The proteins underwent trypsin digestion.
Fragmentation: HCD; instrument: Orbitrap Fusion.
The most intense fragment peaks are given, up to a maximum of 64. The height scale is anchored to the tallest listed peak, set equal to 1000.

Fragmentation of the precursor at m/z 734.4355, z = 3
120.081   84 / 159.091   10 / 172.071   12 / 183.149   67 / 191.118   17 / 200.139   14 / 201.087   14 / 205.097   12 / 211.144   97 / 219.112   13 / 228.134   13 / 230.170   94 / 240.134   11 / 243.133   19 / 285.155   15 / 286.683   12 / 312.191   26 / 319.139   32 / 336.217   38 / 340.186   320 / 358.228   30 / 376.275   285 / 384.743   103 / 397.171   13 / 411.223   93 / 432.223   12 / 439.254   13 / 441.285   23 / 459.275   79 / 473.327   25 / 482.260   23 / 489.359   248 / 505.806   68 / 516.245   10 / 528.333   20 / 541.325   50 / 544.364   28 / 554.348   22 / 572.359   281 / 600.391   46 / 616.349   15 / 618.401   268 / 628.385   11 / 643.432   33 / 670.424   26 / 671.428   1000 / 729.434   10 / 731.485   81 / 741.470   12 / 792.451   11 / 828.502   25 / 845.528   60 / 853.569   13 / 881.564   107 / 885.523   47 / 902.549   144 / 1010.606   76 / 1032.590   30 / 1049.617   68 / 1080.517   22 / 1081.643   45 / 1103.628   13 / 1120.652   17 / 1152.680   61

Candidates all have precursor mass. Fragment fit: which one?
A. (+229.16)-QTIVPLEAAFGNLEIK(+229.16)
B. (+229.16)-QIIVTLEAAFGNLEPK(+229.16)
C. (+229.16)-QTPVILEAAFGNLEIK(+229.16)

Answer: A

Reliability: 0.99
Ion assignments: 120.081 imm F, 172.071 int. GN, 183.149 int. PL-CO, 191.118 int. AF-CO, 200.139 int. NL-CO, 201.087 int. EA, 205.097 int. FG, 211.144 int. PL, 219.112 int. AF, 228.134 int. NL, 230.170 whole tag, 243.133 int. LE, 285.155 int. GNL, 319.139 int. FGN, 340.186 int. PLE, 358.228 b1, 376.275 y1, 411.223 int. PLEA, 432.223 int. FGNL, 439.254 int. VPLE, 459.275 b2, 482.260 int. PLEAA, 489.359 y2, 544.364 a3, 554.348 b3-H2O, 572.359 b3, 600.391 y3-H2O, 618.401 y3, 643.432 a4, 671.428 b4, 731.485 y4, 828.502 y5-NH3, 845.528 y5, 853.569 a6, 881.564 b6, 885.523 y6-NH3, 902.549 y6, 1010.606 b7, 1032.590 y7-NH3, 1049.617 y7, 1081.643 b8, 1103.628 y8-NH3, 1120.652 y8, 1152.680 b9